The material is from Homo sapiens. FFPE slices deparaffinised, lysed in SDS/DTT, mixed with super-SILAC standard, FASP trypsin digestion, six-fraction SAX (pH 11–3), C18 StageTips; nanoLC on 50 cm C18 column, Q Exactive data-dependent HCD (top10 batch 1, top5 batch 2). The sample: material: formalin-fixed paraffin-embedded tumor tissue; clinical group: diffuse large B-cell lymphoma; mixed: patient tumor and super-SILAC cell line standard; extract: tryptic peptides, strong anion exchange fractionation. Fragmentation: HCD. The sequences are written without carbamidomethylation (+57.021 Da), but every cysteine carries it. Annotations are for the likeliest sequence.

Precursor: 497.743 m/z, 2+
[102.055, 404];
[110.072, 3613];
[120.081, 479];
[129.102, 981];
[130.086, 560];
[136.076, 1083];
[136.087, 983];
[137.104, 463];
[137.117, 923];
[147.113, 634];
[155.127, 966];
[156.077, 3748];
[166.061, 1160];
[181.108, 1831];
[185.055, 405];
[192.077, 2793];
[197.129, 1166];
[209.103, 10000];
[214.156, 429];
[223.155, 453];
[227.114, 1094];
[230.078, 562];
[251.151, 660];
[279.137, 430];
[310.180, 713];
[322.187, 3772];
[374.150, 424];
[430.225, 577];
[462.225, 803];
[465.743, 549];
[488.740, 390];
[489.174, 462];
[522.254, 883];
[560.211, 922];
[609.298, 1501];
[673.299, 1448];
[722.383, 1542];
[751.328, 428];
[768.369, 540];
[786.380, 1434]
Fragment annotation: 156.077: y1, 227.114: y2, 374.150: y3, 489.174: y4, 560.211: y5, 673.299: y6, 786.380: y7, 462.225: y8(2+), 209.103: b2, 322.187: b3, 768.369: b7, 609.298: y6-CH4SO, 722.383: y7-CH4SO, 430.225: y8-CH4SO(2+), 181.108: a2, 465.743: precursor-CH4SO(2+), 488.740: precursor-H2O(2+), 223.155: int. HL-CO, 251.151: int. HL, 110.072: H immonium
Top hit: AHLLADM[+15.9949]AH
Conf.: almost certain
Formula: C42H67N13O13S | Calculated monoisotopic mass: 993.4702 Da | Intensity explained: 69% | Bonds covered: 8 of 8 | Precursor neutral mass: 993.471 Da | Residues the ladder does not order: none